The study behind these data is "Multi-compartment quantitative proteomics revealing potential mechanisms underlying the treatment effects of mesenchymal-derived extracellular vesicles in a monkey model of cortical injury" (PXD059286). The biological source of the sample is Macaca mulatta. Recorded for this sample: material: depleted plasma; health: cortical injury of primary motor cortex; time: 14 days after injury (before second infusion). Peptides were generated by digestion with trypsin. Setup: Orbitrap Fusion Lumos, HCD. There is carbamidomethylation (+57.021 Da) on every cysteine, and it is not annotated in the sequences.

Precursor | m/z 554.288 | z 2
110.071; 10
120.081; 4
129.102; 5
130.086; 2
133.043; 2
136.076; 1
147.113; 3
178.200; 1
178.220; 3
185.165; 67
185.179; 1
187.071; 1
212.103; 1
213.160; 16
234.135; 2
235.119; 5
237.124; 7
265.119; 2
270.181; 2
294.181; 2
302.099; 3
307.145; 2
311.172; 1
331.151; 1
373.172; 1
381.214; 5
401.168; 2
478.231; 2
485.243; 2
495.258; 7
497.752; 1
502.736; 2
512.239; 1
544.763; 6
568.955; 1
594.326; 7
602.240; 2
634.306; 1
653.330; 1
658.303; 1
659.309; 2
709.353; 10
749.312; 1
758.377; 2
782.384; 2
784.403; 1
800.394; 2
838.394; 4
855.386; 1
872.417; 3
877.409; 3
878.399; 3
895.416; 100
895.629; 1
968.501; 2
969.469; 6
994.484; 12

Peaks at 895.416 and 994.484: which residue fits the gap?
Gap of 99.068 observed, consistent with residue mass 99.068 for valine (V).

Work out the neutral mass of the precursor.
1106.561 Da [(m/z − 1.00728) × 2].

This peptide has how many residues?
The peptide is 10 residues long.

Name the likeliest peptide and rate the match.
LVGEDVNSFK, probability 99%

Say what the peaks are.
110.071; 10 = n/a
120.081; 4 = imm F
129.102; 5 = y1-H2O
130.086; 2 = y1-NH3
133.043; 2 = n/a
136.076; 1 = n/a
147.113; 3 = y1
178.200; 1 = n/a
178.220; 3 = n/a
185.165; 67 = a2
185.179; 1 = n/a
187.071; 1 = internal GE
212.103; 1 = n/a
213.160; 16 = b2
234.135; 2 = n/a
235.119; 5 = n/a
237.124; 7 = n/a
265.119; 2 = n/a
270.181; 2 = b3
294.181; 2 = y2
302.099; 3 = internal GED
307.145; 2 = n/a
311.172; 1 = n/a
331.151; 1 = n/a
373.172; 1 = n/a
381.214; 5 = y3
401.168; 2 = internal VGED
478.231; 2 = y4-NH3
485.243; 2 = n/a
495.258; 7 = y4
497.752; 1 = n/a
502.736; 2 = n/a
512.239; 1 = n/a
544.763; 6 = n/a
568.955; 1 = n/a
594.326; 7 = y5
602.240; 2 = n/a
634.306; 1 = n/a
653.330; 1 = n/a
658.303; 1 = n/a
659.309; 2 = n/a
709.353; 10 = y6
749.312; 1 = n/a
758.377; 2 = n/a
782.384; 2 = n/a
784.403; 1 = n/a
800.394; 2 = n/a
838.394; 4 = y7
855.386; 1 = n/a
872.417; 3 = n/a
877.409; 3 = y8-H2O
878.399; 3 = n/a
895.416; 100 = y8
895.629; 1 = n/a
968.501; 2 = n/a
969.469; 6 = n/a
994.484; 12 = y9

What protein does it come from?
Inter-alpha-trypsin inhibitor heavy chain H3 (ITIH3, F7GAT4), residues 507 to 516 (other genes whose proteins hold it: 1).

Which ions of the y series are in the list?
y1, y2, y3, y4, y5, y6, y7, y8 and y9.

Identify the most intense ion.
The peak at m/z 895.416 comes from y8, that is, the last 8 residues (GEDVNSFK), charge 1+.

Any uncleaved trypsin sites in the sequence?
Count: 0.